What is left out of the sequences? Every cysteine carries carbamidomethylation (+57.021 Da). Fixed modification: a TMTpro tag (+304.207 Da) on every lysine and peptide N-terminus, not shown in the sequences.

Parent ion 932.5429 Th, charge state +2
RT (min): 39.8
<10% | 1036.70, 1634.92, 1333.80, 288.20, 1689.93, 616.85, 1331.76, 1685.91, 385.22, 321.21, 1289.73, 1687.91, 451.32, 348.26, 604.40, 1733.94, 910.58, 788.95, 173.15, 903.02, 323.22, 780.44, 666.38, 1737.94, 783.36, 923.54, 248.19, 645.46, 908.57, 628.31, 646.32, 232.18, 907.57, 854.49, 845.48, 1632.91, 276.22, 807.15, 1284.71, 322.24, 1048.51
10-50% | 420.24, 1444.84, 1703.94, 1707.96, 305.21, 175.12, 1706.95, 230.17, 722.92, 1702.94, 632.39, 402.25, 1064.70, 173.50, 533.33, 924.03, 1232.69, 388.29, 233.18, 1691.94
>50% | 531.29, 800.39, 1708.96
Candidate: DLVKPGDENLR, very high, 99%
Formula: C69[13C]14H140N18[15N]4O25; Calculated monoisotopic mass: 1863.0711 Da; Mass error: +0.1 ppm; Explained intensity: 58%; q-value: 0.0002; Source protein: GRIP1-associated protein 1 (Gripap1, Q9JHZ4); Position in protein: 775-785
Ion assignments:
  175.12 y1
  288.20 y2
  305.21 cleaved tag
  385.22 y3-NH3
  402.25 y3
  420.24 b1
  531.29 y4
  533.33 b2
  604.40 a3
  616.85 y8²⁺
  628.31 y5-H2O
  632.39 b3
  645.46 internal LVK
  646.32 y5
  666.38 y9²⁺
  722.92 y10²⁺
  780.44 b9-NH3²⁺
  783.36 y7-NH3
  788.95 b9²⁺
  800.39 y7
  845.48 b10²⁺
  923.54 precursor-H2O²⁺
  924.03 precursor-NH3²⁺
  1036.70 a4
  1064.70 b4
  1232.69 y8
  1331.76 y9
  1333.80 b7
  1444.84 y10

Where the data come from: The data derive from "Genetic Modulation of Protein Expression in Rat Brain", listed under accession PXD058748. Species sampled: Rattus norvegicus. The sample: material: whole brain. The digestion used trypsin. Which instrument and fragmentation? Orbitrap Fusion and HCD.